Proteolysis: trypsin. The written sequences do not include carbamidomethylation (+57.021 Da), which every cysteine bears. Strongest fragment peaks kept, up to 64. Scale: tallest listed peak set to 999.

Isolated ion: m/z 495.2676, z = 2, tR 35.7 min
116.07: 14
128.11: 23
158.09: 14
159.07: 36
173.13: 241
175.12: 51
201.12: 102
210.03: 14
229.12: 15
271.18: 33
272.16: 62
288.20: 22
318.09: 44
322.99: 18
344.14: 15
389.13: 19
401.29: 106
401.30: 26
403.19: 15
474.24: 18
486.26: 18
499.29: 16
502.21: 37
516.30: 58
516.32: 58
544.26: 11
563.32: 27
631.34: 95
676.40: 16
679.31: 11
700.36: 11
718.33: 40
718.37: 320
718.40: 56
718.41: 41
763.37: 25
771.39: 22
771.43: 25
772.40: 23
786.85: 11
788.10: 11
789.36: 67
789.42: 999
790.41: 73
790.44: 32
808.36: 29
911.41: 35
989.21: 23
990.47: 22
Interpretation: SLLCMPIR
P(correct): 85%
Mods: only the fixed ones; Molecular formula: C42H76N12O11S2; Monoisotopic mass: 988.5198 Da; Precursor error: +0.9 ppm; Observed mass: 988.521 Da; Order not shown by the fragments: S1-L2, L3-C4, M5-P6
Fragment matches:
116.07: 14 ?
128.11: 23 ?
158.09: 14 ?
159.07: 36 ?
173.13: 241 a2
175.12: 51 y1
201.12: 102 b2
210.03: 14 ?
229.12: 15 ?
271.18: 33 y2-NH3
272.16: 62 ?
288.20: 22 y2
318.09: 44 ?
322.99: 18 ?
344.14: 15 ?
389.13: 19 int. CMP
401.29: 106 ?
401.30: 26 ?
403.19: 15 ?
474.24: 18 b4
486.26: 18 p-H2O 2+
499.29: 16 ?
502.21: 37 ?
516.30: 58 y4
516.32: 58 ?
544.26: 11 ?
563.32: 27 ?
631.34: 95 ?
676.40: 16 ?
679.31: 11 ?
700.36: 11 ?
718.33: 40 ?
718.37: 320 ?
718.40: 56 ?
718.41: 41 ?
763.37: 25 ?
771.39: 22 ?
771.43: 25 ?
772.40: 23 y6-NH3
786.85: 11 ?
788.10: 11 ?
789.36: 67 ?
789.42: 999 y6
790.41: 73 ?
790.44: 32 ?
808.36: 29 ?
911.41: 35 ?
989.21: 23 ?
990.47: 22 ?